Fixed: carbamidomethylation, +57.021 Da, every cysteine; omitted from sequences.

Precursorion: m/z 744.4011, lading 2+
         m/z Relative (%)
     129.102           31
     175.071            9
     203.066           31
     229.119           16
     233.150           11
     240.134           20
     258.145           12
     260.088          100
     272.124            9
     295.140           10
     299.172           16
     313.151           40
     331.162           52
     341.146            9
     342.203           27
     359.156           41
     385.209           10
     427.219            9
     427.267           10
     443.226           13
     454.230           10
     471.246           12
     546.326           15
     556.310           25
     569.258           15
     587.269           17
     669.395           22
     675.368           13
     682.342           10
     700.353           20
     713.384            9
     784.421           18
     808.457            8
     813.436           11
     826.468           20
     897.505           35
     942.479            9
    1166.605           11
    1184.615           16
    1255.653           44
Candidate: SDGVLDLIEKNAIT, probability 99%
Modified residues: none
Elemental formula: C64H110N16O24
Theoretical neutral mass: 1486.7879 Da
Mass error: -0.2 ppm
Matched intensity: 72%
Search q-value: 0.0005
Source protein: Acetyl-CoA hydrolase (acer-1, Q18599)
Location: 275-288
Taxon: Caenorhabditis elegans
Order not fixed by the main ion series: S1-D2, L5-D6, K10-N11, I13-T14
Ions assigned:
a2+	175.071
b2+	203.066
internal LD	229.119
y2+	233.150
internal EK-H2O	240.134
internal EK	258.145
b3+	260.088
internal DGV	272.124
internal NAI	299.172
a4+	331.162
b4-H2O+	341.146
internal LDL	342.203
b4+	359.156
internal DGVL	385.209
internal KNAI	427.267
internal EKNA	443.226
b5-H2O+	454.230
internal DLIE	471.246
y5+	546.326
b6-H2O+	569.258
b6+	587.269
y6+	675.368
b7-H2O+	682.342
b7+	700.353
b8+	813.436
b9+	942.479
b11-H2O+	1166.605
b11+	1184.615
b12+	1255.653

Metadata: Sample: Caenorhabditis elegans. Sample details: strain: syp-4::ha(ie29); gfp::cosa-1(meIs8); genotype: HA-tagged SYP-4, GFP-tagged COSA-1; material: meiotic nuclei from germline; time: young adult (48 hours after L1); medium: peptone-enriched nematode growth medium with E. coli OP50; treatment: bait: anti-HA antibody (SYP-4::HA); extract: anti-HA immunoprecipitation, in-gel digestion. Protease used: chymotrypsin.